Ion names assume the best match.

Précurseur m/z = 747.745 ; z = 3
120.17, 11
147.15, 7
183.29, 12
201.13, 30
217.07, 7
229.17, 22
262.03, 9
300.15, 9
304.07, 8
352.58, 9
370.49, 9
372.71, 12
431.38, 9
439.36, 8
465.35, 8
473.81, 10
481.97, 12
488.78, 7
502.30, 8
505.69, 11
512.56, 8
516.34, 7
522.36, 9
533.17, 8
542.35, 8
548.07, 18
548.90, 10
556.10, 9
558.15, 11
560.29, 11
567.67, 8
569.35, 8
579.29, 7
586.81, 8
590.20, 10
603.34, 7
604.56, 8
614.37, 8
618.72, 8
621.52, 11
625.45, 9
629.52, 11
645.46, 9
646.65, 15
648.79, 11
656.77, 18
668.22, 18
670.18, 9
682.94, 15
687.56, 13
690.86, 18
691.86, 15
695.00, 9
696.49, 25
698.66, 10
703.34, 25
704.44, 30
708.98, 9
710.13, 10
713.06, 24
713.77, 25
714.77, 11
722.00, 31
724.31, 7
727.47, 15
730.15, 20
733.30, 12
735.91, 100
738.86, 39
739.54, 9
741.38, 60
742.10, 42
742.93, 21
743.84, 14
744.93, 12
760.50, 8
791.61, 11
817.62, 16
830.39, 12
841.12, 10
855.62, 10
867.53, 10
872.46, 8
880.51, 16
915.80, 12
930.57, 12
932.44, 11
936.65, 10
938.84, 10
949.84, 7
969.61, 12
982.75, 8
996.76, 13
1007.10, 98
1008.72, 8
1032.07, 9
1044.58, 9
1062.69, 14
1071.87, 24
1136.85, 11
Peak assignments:
147.15 → y(1) +K
704.44 → y(6)
817.62 → y(7) +I
930.57 → y(8) +L
516.34 → y(9)++ +T
1007.10 → y(18)++
1071.87 → y(19)++ +E
229.17 → b(2) +VE
300.15 → b(3) +A
713.06 → b(13)++
982.75 → b(18)-H2O++
201.13 → a(2)
742.10 → precursor-H2O+++
Peptide call: VEALC(cam)RPLGVDTLISEDLLK [0.99]
Backbone bonds with an ion: 8 of 19; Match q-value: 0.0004; Neutral mass: 2240.213 Da

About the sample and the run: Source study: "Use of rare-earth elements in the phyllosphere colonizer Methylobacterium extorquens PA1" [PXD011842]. Derived from Methylorubrum extorquens PA1. Recorded for this sample: strain: PA1; material: bacterial cells; setting: in planta (Arabidopsis thaliana phyllosphere). Digestion: trypsin. For these measurements the instrument was Orbitrap Fusion and fragmentation was done by HCD. Fragments were measured at unit resolution, so match them within 0.5 m/z.